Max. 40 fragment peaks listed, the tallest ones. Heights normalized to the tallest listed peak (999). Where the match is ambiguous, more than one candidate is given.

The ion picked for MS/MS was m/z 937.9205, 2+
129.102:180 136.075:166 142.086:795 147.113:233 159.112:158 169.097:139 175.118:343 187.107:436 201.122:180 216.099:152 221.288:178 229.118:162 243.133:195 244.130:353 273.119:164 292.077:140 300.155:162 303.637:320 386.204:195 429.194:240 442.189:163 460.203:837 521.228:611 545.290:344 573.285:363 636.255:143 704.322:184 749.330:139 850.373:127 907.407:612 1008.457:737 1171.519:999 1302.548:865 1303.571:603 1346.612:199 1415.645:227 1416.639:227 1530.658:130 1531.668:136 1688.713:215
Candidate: K(+58.01)GTDIMYTGTLDC(+57.02)WR 75%
Assignments:
m/z 175.118: y1
m/z 521.228: y3
m/z 636.255: y4
m/z 749.330: y5
m/z 850.373: y6
m/z 907.407: y7
m/z 1008.457: y8
m/z 1171.519: y9
m/z 1302.548: y10
m/z 1415.645: y11
m/z 1530.658: y12
m/z 1688.713: y14
m/z 244.130: b2
m/z 460.203: b4
m/z 573.285: b5
m/z 704.322: b6
m/z 442.189: b4-H2O
m/z 159.112: a1
m/z 545.290: a5
m/z 201.122: DI-CO internal
m/z 229.118: DI internal
m/z 136.075: Y immonium
m/z 1416.639: y11+i
m/z 1531.668: y12+i

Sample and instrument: The study's record names Caenorhabditis elegans and Homo sapiens. Proteins were cut into peptides with trypsin. How were the spectra acquired? On Q Exactive HF, using HCD.